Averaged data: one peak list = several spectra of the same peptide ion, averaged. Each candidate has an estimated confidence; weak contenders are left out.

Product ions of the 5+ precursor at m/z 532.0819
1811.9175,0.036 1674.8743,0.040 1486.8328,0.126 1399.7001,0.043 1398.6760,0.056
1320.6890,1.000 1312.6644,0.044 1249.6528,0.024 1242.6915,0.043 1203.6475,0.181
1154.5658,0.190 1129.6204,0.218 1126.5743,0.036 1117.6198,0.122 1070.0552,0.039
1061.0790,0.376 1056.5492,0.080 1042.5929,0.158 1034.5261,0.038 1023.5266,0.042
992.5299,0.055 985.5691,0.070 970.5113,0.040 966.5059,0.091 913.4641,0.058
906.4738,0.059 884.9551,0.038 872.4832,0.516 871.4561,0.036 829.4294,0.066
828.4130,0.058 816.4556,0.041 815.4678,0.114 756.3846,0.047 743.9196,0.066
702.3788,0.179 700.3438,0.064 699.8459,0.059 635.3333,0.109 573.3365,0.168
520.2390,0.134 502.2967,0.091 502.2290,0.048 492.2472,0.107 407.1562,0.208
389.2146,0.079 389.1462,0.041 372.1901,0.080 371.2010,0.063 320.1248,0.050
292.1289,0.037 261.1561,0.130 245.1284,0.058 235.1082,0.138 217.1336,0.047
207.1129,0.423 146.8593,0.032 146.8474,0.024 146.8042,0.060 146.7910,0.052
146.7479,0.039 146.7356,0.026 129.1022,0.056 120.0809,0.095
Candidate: SFGDIPLVHGM[Oxidation]PFISGIGIEALQNK
Match confidence: probable, 95%
Calculated monoisotopic mass: 2655.3731 Da; Matched intensity: 52%; Bonds covered: 17 of 24; Organism: Escherichia coli
Fragment ions:
  261.16 y2 +NK
  389.21 y3 +Q
  502.30 y4 +L
  573.34 y5 +A
  702.38 y6 +E
  815.47 y7 +I
  872.48 y8 +G
  985.57 y9 +I
  1042.59 y10 +G
  1129.62 y11 +S
  1486.83 y14 +PFI
  743.92 y14++
  235.11 b2 +SF
  292.13 b3 +G
  407.16 b4 +D
  520.24 b5 +I
  966.51 b9
  1023.53 b10 +G
  129.10 y1-H2O
  371.20 y3-H2O
  372.19 y3-NH3
  389.15 b4-H2O
  502.23 b5-H2O
  207.11 a2
  492.25 a5
  217.13 internal PF-CO
  245.13 internal PF
  320.12 internal FGD
  120.08 imm. F

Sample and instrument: The sample is from Escherichia coli. Fragmentation by HCD.